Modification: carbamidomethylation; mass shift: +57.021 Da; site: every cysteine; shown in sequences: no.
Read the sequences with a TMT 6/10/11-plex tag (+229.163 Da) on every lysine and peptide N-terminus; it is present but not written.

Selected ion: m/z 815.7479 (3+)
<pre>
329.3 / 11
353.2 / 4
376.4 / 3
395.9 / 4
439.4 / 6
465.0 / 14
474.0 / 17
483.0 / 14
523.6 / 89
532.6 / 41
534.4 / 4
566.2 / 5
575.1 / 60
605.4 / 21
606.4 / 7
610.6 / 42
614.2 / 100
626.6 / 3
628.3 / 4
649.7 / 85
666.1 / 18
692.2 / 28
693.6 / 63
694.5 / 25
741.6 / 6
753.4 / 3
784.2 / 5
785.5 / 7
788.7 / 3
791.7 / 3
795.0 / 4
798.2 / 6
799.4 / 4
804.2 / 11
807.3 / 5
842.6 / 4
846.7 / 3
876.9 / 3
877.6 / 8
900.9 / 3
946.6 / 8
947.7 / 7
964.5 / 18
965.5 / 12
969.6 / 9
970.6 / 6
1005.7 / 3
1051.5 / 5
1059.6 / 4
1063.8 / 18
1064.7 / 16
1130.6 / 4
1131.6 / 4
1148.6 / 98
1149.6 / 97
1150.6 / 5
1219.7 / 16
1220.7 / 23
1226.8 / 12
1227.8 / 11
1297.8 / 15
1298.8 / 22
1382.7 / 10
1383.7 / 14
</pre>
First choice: VPPGLPSSVYAPSPNSDDFNR [near certain]
Molecular formula: C106[13C]4H166N27[15N]O35
Calculated mass: 2444.2175 Da
Precursor error: +1.8 ppm
Share of listed intensity explained: 61%
Backbone bonds with an ion: 10 of 20
From protein: Transcription factor 12 (TCF12, Q99081)
Position in protein: 186-206
Taxon: Homo sapiens
Measured neutral mass: 2444.222 Da
Residues whose order the peaks leave open: P2-L5, P6-S7, S8-V9, P14-N15, S16-D18, F19-R21
Interpreted peaks: b1 at 329.3 | y8^2+ or b8^2+ at 483.0 | b9^2+ at 532.6 | y4-NH3 at 534.4 | y10^2+ at 575.1 | y11^2+ at 610.6 | b10^2+ at 614.2 | b11^2+ at 649.7 | y12^2+ at 692.2 | b5 at 693.6 | b5 M+1 at 694.5 | y6 at 753.4 | y16^2+ at 876.9 | b7 at 877.6 | b8-H2O at 946.6 | y8 at 964.5 | y8 M+1 at 965.5 | b18^2+ at 1005.7 | y9 at 1051.5 | b9 at 1063.8 | y10-H2O at 1130.6 | y10 at 1148.6 | y11 at 1219.7 | b10 at 1226.8 | b10 M+1 at 1227.8 | b11 at 1297.8 | y12 at 1382.7

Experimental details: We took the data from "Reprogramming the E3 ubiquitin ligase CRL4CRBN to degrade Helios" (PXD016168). Organism: Homo sapiens. Sample details: run type: fraction series; strain: Jurkat; material: cells; health: T-cell acute lymphoblastic leukemia cell line; time: 4 hours; tmt channels: vehicle (DMSO) x3, ALV1 1 µM, ALV2 1 µM; fraction: 17. The peptides come from proteins digested with trypsin. Instrument: Orbitrap Fusion Lumos, CID. Fragments were measured at unit resolution, so match them within 0.5 m/z.